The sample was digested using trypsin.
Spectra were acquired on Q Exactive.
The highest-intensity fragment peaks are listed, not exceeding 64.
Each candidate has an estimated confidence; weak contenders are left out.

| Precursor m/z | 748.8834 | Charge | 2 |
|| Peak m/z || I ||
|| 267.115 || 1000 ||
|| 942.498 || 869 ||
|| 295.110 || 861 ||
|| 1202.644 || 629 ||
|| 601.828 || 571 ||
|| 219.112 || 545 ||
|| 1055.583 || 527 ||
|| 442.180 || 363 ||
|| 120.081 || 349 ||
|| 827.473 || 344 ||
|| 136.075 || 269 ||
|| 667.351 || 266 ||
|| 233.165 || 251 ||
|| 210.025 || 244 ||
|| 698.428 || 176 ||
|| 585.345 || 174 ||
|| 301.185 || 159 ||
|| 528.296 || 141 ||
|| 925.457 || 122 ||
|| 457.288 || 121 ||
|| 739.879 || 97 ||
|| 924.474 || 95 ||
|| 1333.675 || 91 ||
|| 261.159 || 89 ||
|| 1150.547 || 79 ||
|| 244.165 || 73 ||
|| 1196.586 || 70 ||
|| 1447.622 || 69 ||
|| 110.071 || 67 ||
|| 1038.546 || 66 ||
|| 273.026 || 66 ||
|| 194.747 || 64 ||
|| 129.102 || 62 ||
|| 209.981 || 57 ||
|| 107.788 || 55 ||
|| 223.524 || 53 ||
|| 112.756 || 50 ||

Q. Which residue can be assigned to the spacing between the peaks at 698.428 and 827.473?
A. The peaks are 129.045 apart, matching glutamate (E) with residue mass 129.043.

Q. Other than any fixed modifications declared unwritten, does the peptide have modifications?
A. None to report.

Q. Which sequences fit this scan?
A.
  YMFIDELQRGPK: 99%

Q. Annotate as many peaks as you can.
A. a2 at 267.115, y8 at 942.498, b2 at 295.110, y10 at 1202.644, y10 2+ at 601.828, y9 at 1055.583, b3 at 442.180, imm F at 120.081, y7 at 827.473, imm Y at 136.075, y11 2+ at 667.351, internal-FI-CO at 233.165, y6 at 698.428, y5 at 585.345, y3 at 301.185, y9 2+ at 528.296, y4 at 457.288, p-H2O 2+ at 739.879, y11 at 1333.675, internal-FI at 261.159, y2 at 244.165, b9 at 1196.586, y9-NH3 at 1038.546, y1-H2O at 129.102